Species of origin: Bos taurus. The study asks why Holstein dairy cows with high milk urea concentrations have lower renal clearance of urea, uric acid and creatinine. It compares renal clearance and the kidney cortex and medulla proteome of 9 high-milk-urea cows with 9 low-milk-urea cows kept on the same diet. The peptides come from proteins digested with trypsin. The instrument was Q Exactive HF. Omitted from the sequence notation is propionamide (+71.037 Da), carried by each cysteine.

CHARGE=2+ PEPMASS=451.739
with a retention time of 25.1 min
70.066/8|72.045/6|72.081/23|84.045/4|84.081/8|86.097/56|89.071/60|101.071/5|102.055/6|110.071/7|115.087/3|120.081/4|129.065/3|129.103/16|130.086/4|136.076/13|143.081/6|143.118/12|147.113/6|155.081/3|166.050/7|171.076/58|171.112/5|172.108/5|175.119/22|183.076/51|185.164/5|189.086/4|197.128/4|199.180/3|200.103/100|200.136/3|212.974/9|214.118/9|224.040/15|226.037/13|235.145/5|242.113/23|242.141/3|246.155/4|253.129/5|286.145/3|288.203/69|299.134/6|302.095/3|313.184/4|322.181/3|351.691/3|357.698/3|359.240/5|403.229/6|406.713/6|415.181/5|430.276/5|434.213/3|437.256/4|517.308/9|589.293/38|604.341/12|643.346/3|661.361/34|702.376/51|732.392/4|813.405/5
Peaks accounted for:
mz,ion
72.045,a1
86.097,Imm-L/I
143.081,a2
171.076,b2
175.119,y1
214.118,a3
242.113,b3
246.155,y2
299.134,b4
322.181,y7-H2O++
357.698,y8-H2O++
359.240,y3
430.276,y4
517.308,y5
604.341,y6
643.346,y7-H2O
661.361,y7
732.392,y8
Sequence: [Acetyl]-GAAGSSALAR
Match probability: 0.99
Molecular formula: C36H63N13O14 | Calculated monoisotopic mass: 901.4617 Da | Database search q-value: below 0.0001 | Precursor neutral mass: 901.463 Da | Residues whose order the peaks leave open: G1-A2
Probable co-eluting peptide: AQLGEDIR/2 at m/z 451.24, with b2 200.103, y2 288.203, b3 313.184, y3 403.229, y5 589.293, y6 702.376